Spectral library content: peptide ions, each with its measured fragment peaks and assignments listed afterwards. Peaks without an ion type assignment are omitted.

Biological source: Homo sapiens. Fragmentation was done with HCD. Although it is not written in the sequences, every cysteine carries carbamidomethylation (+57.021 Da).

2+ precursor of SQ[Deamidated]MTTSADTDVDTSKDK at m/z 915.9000
129.103, 18% <y1-H2O+>
130.087, 10% <y1-NH3+>
189.087, 15% <a2+>
217.083, 90% <b2+>
233.097, 17% <internal MT>
348.124, 21% <b3+>
449.171, 14% <b4+>
578.317, 19% <y5+>
693.337, 24% <y6+>
742.338, 20% <y14++>
792.407, 21% <y7+>
807.859, 23% <y15++>
906.900, 21% <p-H2O++>
907.422, 20% <y8+>
1123.526, 54% <y10+>
1194.551, 64% <y11+>
1281.588, 100% <y12+>
1382.619, 53% <y13+>
How sure: 0.99

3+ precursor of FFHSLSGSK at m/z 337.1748
110.072, 18% <imm. H>
120.081, 100% <imm. F>
129.103, 24% <y1-H2O+>
130.087, 13% <y1-NH3+>
145.061, 1% <internal SG>
147.113, 13% <y1+>
173.129, 6% <internal SL-CO>
201.123, 3% <internal SL>
216.135, 4% <y2-H2O+>
225.098, 5% <internal HS>
234.145, 7% <y2+>
257.140, 7% <internal FH-CO>
267.149, 3% <a2+>
273.155, 1% <y3-H2O+>
285.135, 34% <internal FH>
291.167, 11% <y3+>
349.184, 3% <y7-H2O++>
354.155, 4% <internal FHS-H2O>
358.190, 4% <y7++>
360.186, 4% <y4-H2O+>
372.167, 5% <internal FHS>
378.199, 24% <y4+>
432.205, 5% <b3+>
491.283, 5% <y5+>
501.223, 2% <b4-H2O+>
519.241, 2% <b4+>
560.306, 5% <y6-H2O+>
578.317, 26% <y6+>
715.371, 1% <y7+>
How sure: 0.99

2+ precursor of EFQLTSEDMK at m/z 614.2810
101.071, 54% <imm. Q>
102.055, 10% <a1+>
104.053, 8% <imm. M>
120.081, 58% <imm. F>
129.102, 29% <y1-H2O+>
130.086, 19% <y1-NH3+>
147.113, 39% <y1+>
171.076, 4% <internal TS-H2O>
189.087, 6% <internal TS>
197.129, 12% <internal LT-H2O>
214.155, 4% <internal QL-CO>
215.139, 6% <internal LT>
217.082, 4% <internal SE>
242.150, 5% <internal QL>
245.076, 2% <internal ED>
249.123, 63% <a2+>
259.108, 41% <b2-H2O+>
260.143, 4% <y2-H2O+>
276.133, 20% <internal FQ>
277.116, 8% <b2+>
278.153, 51% <y2+>
332.109, 14% <internal SED>
355.653, 2% <y6++>
387.166, 83% <b3-H2O+>
393.181, 18% <y3+>
405.175, 12% <b3+>
433.156, 10% <internal TSED>
467.221, 16% <y8-H2O++>
504.210, 4% <y4-H2O+>
522.223, 13% <y4+>
601.297, 4% <b5-H2O+>
609.254, 54% <y5+>
692.293, 5% <y6-H2O+>
710.302, 100% <y6+>
805.379, 8% <y7-H2O+>
823.386, 71% <y7+>
933.434, 6% <y8-H2O+>
934.418, 24% <y8-NH3+>
951.442, 21% <y8+>
How sure: 0.99

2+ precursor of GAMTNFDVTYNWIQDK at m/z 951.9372
101.071, 18% <a2+>
104.053, 95% <imm. M>
120.081, 97% <imm. F>
129.102, 55% <y1-H2O+>
130.086, 63% <y1-NH3+>
136.076, 70% <imm. Y>
147.113, 90% <y1+>
159.091, 18% <imm. W>
188.103, 11% <internal TN-CO>
201.124, 18% <internal VT>
216.098, 22% <internal TN>
244.092, 17% <internal QD>
262.141, 31% <y2+>
361.151, 21% <b4+>
372.189, 18% <y3-H2O+>
373.175, 15% <y3-NH3+>
390.198, 44% <y3+>
503.284, 25% <y4+>
803.402, 47% <y6+>
966.461, 23% <y7+>
967.469, 24% <y7+ isotope>
1067.527, 100% <y8+>
1148.589, 38% <y9-H2O+>
1281.604, 73% <y10+>
1428.681, 25% <y11+>
1542.736, 21% <y12+>
How sure: 0.99

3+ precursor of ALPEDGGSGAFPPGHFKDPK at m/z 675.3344
101.108, 2% <imm. K>
110.072, 10% <imm. H>
120.081, 23% <imm. F>
129.103, 16% <y1-H2O+>
130.087, 6% <y1-NH3+>
147.113, 15% <y1+>
157.134, 28% <a2+>
185.129, 9% <b2+>
199.108, 16% <internal PE-CO>
226.156, 13% <y2-H2O+>
227.103, 16% <internal PE>
227.140, 2% <y2-NH3+>
244.166, 100% <y2+>
342.130, 14% <internal PED>
359.194, 1% <y3+>
399.152, 3% <internal PEDG>
463.253, 4% <y8++>
502.768, 3% <y9-H2O++>
511.776, 10% <y9++>
528.259, 3% <internal HFKD>
543.204, 2% <internal PEDGGS>
613.959, 6% <y18+++>
614.297, 8% <y18+++ isotope>
634.357, 3% <y5+>
664.356, 6% <internal PPGHFK>
682.333, 7% <internal PGHFKD>
807.384, 5% <y16++>
807.887, 5% <y16++ isotope>
828.435, 2% <y7+>
871.915, 2% <y17++>
872.412, 3% <y17++ isotope>
920.441, 6% <y18++>
925.493, 14% <y8+>
1022.544, 21% <y9+>
1169.617, 4% <y10+>
How sure: 0.99